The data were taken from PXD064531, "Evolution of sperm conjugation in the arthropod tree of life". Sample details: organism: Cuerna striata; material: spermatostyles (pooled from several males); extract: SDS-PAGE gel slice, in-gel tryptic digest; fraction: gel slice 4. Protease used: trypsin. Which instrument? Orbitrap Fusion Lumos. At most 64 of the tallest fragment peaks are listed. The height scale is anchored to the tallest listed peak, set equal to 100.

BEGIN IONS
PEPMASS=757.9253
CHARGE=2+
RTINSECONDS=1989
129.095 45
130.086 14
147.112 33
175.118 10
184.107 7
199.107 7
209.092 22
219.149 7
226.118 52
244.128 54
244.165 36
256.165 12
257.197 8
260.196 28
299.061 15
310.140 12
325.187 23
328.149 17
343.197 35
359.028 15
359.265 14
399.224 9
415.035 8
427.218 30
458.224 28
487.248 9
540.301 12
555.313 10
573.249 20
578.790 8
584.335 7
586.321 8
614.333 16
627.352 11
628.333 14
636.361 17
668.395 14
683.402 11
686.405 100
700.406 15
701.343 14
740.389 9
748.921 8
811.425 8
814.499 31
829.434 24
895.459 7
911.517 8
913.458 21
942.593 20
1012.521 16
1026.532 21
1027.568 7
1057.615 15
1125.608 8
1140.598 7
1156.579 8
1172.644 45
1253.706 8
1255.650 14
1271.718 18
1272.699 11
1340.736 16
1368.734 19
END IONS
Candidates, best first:
* DKVDDKKPTEVLK (prob. 99%)
Matched intensity: 70% | Cleavages seen: 10 of 12 | Protein match: Uncharacterized protein (g.30520, A0A1B6EWJ2) | Residues: 426-438 | Neutral mass: 1513.836 Da
Assignments: 686.41 = y6 | 244.13 = b2 | 226.12 = b2-H2O | 1172.64 = y10 | 343.20 = b3 | 147.11 = y1 | 814.50 = y7 | 427.22 = internal PTEV | 260.20 = y2 | 458.22 = b4 | 829.43 = b7 | 325.19 = b3-H2O | 573.25 = b5 | 942.59 = y8 | 1368.73 = b12 | 1271.72 = y11 | 636.36 = y11^2 | 328.15 = internal PTE | 1340.74 = a12 | 700.41 = y12^2 | 1057.62 = y9 | 130.09 = y1-NH3 | 359.27 = y3 | 701.34 = b6 | 1255.65 = b11 | 668.40 = y6-H2O | 628.33 = b11^2 | 310.14 = internal PTE-H2O | 540.30 = internal PTEVL | 627.35 = y11-H2O^2 | 487.25 = internal DDKK | 257.20 = internal KK | 748.92 = p-H2O^2 | 1253.71 = y11-H2O | 1156.58 = b10 | 811.43 = b7-H2O | 578.79 = b10^2 | 199.11 = internal PT